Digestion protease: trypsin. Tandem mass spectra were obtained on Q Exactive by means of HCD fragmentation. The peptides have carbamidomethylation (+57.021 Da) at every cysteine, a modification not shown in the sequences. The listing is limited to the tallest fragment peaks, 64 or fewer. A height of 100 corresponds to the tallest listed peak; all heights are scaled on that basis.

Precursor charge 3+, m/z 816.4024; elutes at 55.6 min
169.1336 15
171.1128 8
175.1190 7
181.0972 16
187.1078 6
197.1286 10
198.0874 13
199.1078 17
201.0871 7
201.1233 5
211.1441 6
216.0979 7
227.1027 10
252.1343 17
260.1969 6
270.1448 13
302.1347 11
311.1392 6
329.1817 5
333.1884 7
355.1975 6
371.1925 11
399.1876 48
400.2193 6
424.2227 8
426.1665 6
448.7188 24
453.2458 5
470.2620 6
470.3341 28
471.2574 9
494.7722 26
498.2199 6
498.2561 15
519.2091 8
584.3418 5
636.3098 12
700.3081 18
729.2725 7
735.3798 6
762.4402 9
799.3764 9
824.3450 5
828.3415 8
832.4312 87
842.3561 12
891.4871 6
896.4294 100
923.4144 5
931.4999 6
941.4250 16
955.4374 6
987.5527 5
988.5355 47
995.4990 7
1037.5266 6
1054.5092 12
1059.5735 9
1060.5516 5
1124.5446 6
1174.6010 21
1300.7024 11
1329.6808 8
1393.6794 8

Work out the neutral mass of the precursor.
Take the m/z, subtract 1.00728, multiply what remains by 3, and you get 2446.185 Da.

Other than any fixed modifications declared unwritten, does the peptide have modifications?
Affirmative: oxidation on M19.

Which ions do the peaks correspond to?
175.1190	y1 +R
700.3081	y5
799.3764	y6 +V
896.4294	y7 +P
448.7188	y7++
995.4990	y8 +V
498.2561	y8++
1124.5446	y9 +E
1393.6794	y12 +PTA
187.1078	b2 +VS
302.1347	b3 +D
828.3415	b7
941.4250	b8 +L
1054.5092	b9 +I
636.3098	y5-CH4SO
735.3798	y6-CH4SO
832.4312	y7-CH4SO
931.4999	y8-CH4SO
1329.6808	y12-CH4SO
923.4144	b8-H2O
252.1343	PTA-H2O internal
270.1448	PTA internal
399.1876	PTAE internal
424.2227	YFL internal
426.1665	DYF internal

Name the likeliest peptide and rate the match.
VSDTDYFLIPTAEVPVTNM[+15.9949]YR - confident

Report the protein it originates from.
Serine--tRNA ligase (serS, A3DI04, Acetivibrio thermocellus), residues 220 to 240.

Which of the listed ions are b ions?
b2, b3, b7, b8 and b9.

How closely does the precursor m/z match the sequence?
Calc. m/z 816.3982, error +5.2 ppm.